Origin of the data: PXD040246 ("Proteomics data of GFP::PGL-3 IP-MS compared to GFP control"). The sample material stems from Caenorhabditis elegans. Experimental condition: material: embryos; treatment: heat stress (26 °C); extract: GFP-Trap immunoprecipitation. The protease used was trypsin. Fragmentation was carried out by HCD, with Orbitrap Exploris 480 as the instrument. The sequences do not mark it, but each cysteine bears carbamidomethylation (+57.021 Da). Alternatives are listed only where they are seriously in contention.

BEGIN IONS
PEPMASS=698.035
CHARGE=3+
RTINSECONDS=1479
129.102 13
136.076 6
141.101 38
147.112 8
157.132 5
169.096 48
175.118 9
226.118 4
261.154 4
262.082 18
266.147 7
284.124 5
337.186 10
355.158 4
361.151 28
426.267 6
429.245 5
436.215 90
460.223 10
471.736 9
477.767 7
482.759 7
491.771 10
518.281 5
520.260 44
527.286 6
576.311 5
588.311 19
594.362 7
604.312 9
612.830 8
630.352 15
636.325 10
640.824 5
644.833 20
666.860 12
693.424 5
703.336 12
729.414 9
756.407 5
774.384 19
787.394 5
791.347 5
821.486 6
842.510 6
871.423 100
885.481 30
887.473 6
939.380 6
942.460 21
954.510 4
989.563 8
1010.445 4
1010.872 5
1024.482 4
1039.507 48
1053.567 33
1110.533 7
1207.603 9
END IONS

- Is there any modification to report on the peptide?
  Yes - oxidation on M1.

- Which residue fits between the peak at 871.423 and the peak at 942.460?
  That is a gap of 71.037, so it matches alanine (A) (residue mass 71.037).

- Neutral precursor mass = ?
  Neutral mass: 2091.083 Da; formula: (m/z − 1.00728) × 3.

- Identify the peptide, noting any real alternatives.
  M[Oxidation]NVVKPTVPAPAPADAQQNK, probability 0.99

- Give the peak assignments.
  871.42 -> y8, 436.22 -> y8²⁺, 1039.51 -> y10, 169.10 -> internal PA, 520.26 -> y10²⁺, 141.10 -> internal PA-CO, 1053.57 -> b10, 885.48 -> b8, 361.15 -> b3, 942.46 -> y9, 644.83 -> y13-H2O²⁺, 774.38 -> y7, 588.31 -> b5, 262.08 -> b2, 129.10 -> y1-H2O, 703.34 -> y6, 337.19 -> internal PAPA, 460.22 -> b4, 491.77 -> b9²⁺, 1207.60 -> y12, 471.74 -> y9²⁺, 604.31 -> y12²⁺, 147.11 -> y1, 266.15 -> internal PAP, 1110.53 -> y11, 482.76 -> b9-H2O²⁺, 821.49 -> b8-CH4SO, 527.29 -> b10²⁺, 426.27 -> internal VKPT, 518.28 -> b10-H2O²⁺, 284.12 -> internal PAD, 355.16 -> internal APAD, 261.15 -> y2

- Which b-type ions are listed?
  b2, b3, b4, b5, b8, b9 and b10.

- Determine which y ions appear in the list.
  y1, y2, y6, y7, y8, y9, y10, y11 and y12.